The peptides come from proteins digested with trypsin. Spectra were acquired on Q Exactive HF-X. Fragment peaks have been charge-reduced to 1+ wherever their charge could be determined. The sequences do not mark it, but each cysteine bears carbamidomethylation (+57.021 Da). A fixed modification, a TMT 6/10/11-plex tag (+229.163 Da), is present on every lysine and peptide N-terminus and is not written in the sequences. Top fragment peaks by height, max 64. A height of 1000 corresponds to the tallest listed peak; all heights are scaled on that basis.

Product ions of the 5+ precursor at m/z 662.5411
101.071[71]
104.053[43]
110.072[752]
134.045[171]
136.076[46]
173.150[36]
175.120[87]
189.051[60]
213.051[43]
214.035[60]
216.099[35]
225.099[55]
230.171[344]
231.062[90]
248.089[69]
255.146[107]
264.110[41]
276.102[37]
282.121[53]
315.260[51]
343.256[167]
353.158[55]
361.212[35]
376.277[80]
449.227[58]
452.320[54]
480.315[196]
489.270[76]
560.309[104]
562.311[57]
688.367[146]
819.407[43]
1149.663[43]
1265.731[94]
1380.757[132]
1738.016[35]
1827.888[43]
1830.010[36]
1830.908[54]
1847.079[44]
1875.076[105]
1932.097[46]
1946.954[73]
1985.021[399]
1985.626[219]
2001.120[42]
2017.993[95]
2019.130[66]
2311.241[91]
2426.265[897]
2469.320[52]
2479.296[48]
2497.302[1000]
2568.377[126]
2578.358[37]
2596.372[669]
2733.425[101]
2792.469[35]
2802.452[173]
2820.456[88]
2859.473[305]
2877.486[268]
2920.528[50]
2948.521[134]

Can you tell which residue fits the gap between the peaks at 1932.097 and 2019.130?
Delta = 87.033; match: serine (S) (residue mass 87.032).

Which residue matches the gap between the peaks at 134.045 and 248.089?
It works out to 114.044, which fits asparagine (N) (residue mass 114.043).

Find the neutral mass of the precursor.
The expression (m/z − 1.00728) × 5 evaluates to 3307.669 Da.

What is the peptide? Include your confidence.
LHPESKDDKHGSYEDAVHSGALND [99%]

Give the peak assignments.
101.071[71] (?)
104.053[43] (?)
110.072[752] (Imm-H)
134.045[171] (y1)
136.076[46] (Imm-Y)
173.150[36] (?)
175.120[87] (?)
189.051[60] (?)
213.051[43] (?)
214.035[60] (?)
216.099[35] (int(SGA))
225.099[55] (int(HS))
230.171[344] (cleaved tag)
231.062[90] (y2-NH3)
248.089[69] (y2)
255.146[107] (?)
264.110[41] (int(HGS-H2O))
276.102[37] (?)
282.121[53] (int(HGS))
315.260[51] (a1)
343.256[167] (b1)
353.158[55] (int(HSGA))
361.212[35] (?)
376.277[80] (?)
449.227[58] (?)
452.320[54] (a2)
480.315[196] (b2)
489.270[76] (?)
560.309[104] (?)
562.311[57] (?)
688.367[146] (?)
819.407[43] (?)
1149.663[43] (?)
1265.731[94] (b7)
1380.757[132] (b8)
1738.016[35] (b9)
1827.888[43] (?)
1830.010[36] (?)
1830.908[54] (?)
1847.079[44] (a10)
1875.076[105] (b10)
1932.097[46] (b11)
1946.954[73] (?)
1985.021[399] (?)
1985.626[219] (?)
2001.120[42] (b12-H2O)
2017.993[95] (?)
2019.130[66] (b12)
2311.241[91] (b14)
2426.265[897] (b15)
2469.320[52] (a16)
2479.296[48] (b16-H2O)
2497.302[1000] (b16)
2568.377[126] (a17)
2578.358[37] (b17-H2O)
2596.372[669] (b17)
2733.425[101] (b18)
2792.469[35] (a19)
2802.452[173] (b19-H2O)
2820.456[88] (b19)
2859.473[305] (b20-H2O)
2877.486[268] (b20)
2920.528[50] (a21)
2948.521[134] (b21)

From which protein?
T-complex protein 1 subunit alpha (TCP1, P17987), residues 533 to 556.

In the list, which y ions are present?
y1 and y2.